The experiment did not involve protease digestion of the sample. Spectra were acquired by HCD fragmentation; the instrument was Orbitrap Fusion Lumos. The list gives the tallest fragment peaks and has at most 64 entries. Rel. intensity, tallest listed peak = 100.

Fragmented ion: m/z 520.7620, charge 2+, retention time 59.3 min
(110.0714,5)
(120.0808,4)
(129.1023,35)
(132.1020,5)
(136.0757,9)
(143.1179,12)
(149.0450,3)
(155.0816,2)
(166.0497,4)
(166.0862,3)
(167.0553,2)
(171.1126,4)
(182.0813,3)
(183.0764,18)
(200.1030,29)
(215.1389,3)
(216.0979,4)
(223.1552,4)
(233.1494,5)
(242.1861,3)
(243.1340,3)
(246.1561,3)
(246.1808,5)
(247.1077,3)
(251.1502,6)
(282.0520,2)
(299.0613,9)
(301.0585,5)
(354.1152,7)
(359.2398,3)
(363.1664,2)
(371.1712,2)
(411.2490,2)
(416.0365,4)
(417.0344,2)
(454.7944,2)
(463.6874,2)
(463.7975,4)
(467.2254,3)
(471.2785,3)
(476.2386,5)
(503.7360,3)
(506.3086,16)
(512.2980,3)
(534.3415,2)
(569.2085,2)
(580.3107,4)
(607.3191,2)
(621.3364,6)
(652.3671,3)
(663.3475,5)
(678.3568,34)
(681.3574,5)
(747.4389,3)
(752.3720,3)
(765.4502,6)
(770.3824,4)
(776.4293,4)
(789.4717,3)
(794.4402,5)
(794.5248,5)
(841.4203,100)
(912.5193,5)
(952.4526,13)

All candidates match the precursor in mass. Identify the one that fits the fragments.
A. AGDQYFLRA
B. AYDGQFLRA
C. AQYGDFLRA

Answer: C (AQYGDFLRA).

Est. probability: 99%
Ion assignments: 120.0808 is imm F, 136.0757 is imm Y, 183.0764 is b2-NH3, 200.1030 is b2, 246.1561 is y2, 359.2398 is y3, 363.1664 is b3, 476.2386 is b8++, 506.3086 is y4, 621.3364 is y5, 678.3568 is y6, 841.4203 is y7, 952.4526 is y8-NH3